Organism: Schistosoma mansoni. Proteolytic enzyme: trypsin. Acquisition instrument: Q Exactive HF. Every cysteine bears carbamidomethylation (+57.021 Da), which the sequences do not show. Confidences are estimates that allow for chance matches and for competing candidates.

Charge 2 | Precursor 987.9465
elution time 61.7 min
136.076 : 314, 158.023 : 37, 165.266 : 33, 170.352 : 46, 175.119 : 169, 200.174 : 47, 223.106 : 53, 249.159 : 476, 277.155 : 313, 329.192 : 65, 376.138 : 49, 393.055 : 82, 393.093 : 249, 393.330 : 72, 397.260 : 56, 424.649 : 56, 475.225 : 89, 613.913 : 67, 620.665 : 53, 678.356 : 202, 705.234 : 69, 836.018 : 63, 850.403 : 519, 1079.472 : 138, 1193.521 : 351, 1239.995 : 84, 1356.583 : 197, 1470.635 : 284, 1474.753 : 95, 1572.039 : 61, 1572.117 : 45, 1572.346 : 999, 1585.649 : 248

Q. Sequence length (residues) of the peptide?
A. A total of 16 residues.

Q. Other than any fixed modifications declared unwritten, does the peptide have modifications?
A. No, none.

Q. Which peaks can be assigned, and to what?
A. 175.119 = y_1 +R, 678.356 = y_5, 850.403 = y_7 +GD, 1079.472 = y_9 +ND, 1193.521 = y_10 +N, 1356.583 = y_11 +Y, 1470.635 = y_12 +N, 1585.649 = y_13 +D, 277.155 = b_2 +YL, 249.159 = a_2, 136.076 = imm(Y)

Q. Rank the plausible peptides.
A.
1) YLIDNYNNDGDENFLR 0.99

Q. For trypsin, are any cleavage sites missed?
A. It has none.

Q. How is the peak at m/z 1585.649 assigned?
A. Ion: y_13. m/z: 1585.649. Corresponds to the last 13 residues (DNYNNDGDENFLR), charge 1+.

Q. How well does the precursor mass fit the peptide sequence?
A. Since the calculated m/z is 987.9450, the error works out to +1.5 ppm.

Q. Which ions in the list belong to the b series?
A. b2.